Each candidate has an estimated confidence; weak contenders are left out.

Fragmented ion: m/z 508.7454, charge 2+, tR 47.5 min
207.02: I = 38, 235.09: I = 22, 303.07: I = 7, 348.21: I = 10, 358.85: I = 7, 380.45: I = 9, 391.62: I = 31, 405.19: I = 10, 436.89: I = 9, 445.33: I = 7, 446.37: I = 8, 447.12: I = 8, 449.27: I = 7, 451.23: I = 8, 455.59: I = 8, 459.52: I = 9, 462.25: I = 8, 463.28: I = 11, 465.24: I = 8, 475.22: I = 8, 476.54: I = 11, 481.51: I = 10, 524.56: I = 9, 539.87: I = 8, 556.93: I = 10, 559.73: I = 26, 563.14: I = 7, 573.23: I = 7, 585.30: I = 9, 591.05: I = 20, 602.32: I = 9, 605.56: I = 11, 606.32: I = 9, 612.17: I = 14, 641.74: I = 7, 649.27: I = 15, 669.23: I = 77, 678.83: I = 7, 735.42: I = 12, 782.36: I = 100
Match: SFLGC[Carbamidomethyl]ASFK
Chance of being right: 0.98
Chemical formula: C46H69N11O13S | Cleavages seen: 4 of 8 | Residues the ladder does not order: C5-K9
Fragment ions:
207.02: I = 38 [a2], 235.09: I = 22 [b2], 303.07: I = 7 [unassigned], 348.21: I = 10 [b3], 358.85: I = 7 [unassigned], 380.45: I = 9 [unassigned], 391.62: I = 31 [y7^2], 405.19: I = 10 [b4], 436.89: I = 9 [unassigned], 445.33: I = 7 [unassigned], 446.37: I = 8 [unassigned], 447.12: I = 8 [unassigned], 449.27: I = 7 [unassigned], 451.23: I = 8 [unassigned], 455.59: I = 8 [unassigned], 459.52: I = 9 [unassigned], 462.25: I = 8 [unassigned], 463.28: I = 11 [unassigned], 465.24: I = 8 [y8^2], 475.22: I = 8 [unassigned], 476.54: I = 11 [unassigned], 481.51: I = 10 [unassigned], 524.56: I = 9 [unassigned], 539.87: I = 8 [unassigned], 556.93: I = 10 [unassigned], 559.73: I = 26 [unassigned], 563.14: I = 7 [unassigned], 573.23: I = 7 [unassigned], 585.30: I = 9 [unassigned], 591.05: I = 20 [unassigned], 602.32: I = 9 [unassigned], 605.56: I = 11 [unassigned], 606.32: I = 9 [unassigned], 612.17: I = 14 [y5], 641.74: I = 7 [unassigned], 649.27: I = 15 [unassigned], 669.23: I = 77 [y6], 678.83: I = 7 [unassigned], 735.42: I = 12 [unassigned], 782.36: I = 100 [y7]

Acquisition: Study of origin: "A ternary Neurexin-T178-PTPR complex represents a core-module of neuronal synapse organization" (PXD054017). Species listed for the study: Mus musculus and Rattus norvegicus. Conditions of this sample: material: brain membrane fraction; genotype: HA-NLGN1 knock-in; treatment: affinity purification with anti-HA-NLGN1; method: Orbitrap Elite, CID top10. Peptides were produced with trypsin as the protease. Fragmented using CID. Fragment masses are of low resolution, good to about 0.5 m/z.